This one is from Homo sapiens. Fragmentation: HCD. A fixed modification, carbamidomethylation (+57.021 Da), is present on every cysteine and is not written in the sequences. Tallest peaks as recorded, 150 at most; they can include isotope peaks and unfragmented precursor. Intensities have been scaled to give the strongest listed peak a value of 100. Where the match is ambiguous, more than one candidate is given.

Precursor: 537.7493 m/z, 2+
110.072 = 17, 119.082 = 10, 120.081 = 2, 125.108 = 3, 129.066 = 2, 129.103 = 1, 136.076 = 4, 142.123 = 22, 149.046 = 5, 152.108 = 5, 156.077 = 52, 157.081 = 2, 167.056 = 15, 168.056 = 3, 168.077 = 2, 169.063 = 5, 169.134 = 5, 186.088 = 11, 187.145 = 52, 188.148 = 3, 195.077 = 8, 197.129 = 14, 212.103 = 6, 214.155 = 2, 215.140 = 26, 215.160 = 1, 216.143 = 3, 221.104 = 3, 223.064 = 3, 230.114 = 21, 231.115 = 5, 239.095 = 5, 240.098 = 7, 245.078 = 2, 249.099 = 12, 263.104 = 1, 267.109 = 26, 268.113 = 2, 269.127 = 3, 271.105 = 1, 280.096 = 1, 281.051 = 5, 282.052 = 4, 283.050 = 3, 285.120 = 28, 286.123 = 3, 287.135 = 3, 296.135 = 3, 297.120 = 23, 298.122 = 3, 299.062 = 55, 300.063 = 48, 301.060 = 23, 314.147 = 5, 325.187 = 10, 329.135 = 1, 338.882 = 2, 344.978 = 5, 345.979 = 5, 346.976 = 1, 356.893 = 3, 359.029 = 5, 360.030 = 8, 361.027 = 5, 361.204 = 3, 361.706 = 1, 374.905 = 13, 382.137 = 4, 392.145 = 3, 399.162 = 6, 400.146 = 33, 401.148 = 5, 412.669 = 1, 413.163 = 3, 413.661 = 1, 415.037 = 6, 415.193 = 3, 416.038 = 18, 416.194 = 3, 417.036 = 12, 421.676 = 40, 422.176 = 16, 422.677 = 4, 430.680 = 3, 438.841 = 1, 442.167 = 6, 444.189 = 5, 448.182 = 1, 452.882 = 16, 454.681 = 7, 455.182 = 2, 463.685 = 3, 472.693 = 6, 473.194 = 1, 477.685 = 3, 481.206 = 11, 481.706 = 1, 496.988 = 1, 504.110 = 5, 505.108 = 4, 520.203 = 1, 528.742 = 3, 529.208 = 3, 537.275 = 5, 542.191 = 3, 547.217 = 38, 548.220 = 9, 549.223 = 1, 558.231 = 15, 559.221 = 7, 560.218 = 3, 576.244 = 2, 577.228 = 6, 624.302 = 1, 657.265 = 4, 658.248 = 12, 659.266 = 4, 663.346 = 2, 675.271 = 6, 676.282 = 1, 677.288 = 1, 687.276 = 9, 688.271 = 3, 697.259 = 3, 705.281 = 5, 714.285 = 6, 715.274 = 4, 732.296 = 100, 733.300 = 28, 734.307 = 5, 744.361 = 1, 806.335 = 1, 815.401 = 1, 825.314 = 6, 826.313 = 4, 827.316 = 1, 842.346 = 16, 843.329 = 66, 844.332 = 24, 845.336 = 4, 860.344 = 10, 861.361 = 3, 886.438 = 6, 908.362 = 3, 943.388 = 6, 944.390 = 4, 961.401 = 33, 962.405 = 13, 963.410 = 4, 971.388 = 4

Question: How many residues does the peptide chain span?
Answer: A total of 9 residues.

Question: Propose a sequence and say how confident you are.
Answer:
#1 ITQGQFDEH, 99%

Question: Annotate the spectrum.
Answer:
y1	156.077
y2	285.120
y3	400.146
y4	547.217
y5	675.271
y6	732.296
y7	860.344
y7++	430.680
y8	961.401
y8++	481.206
b2	215.140
y2-H2O	267.109
y3-H2O	382.137
y4-H2O	529.208
y5-H2O	657.265
y5-NH3	658.248
y5-H2O++	329.135
y6-H2O	714.285
y6-NH3	715.274
y7-H2O	842.346
y7-NH3	843.329
y7-H2O++	421.676
y8-H2O	943.388
y8-NH3++	472.693
b2-H2O	197.129
b3-H2O	325.187
a2	187.145
precursor-H2O++	528.742
internal-QG	186.088
internal-TQ-H2O	212.103
internal-TQ	230.114
internal-DE	245.078
internal-FD	263.104
internal-TQG-H2O	269.127
internal-TQG	287.135
internal-QGQ	314.147
internal-FDE	392.145
internal-TQGQ	415.193
internal-GQFD	448.182
internal-QFDE	520.203
Imm-H	110.072
Imm-F	120.081
y1 isotope	157.081
a2 isotope	188.148
b2 isotope	216.143
y2-H2O isotope	268.113
y2 isotope	286.123
y3 isotope	401.148
y7-H2O++ isotope	422.176
y7-H2O++ 2nd isotope	422.677
y8-NH3++ isotope	473.194
y8++ isotope	481.706
y4 isotope	548.220
y4 2nd isotope	549.223
y6 isotope	733.300
y6 2nd isotope	734.307
y7-NH3 isotope	844.332
y7-NH3 2nd isotope	845.336
y8-H2O isotope	944.390
y8 isotope	962.405
y8 2nd isotope	963.410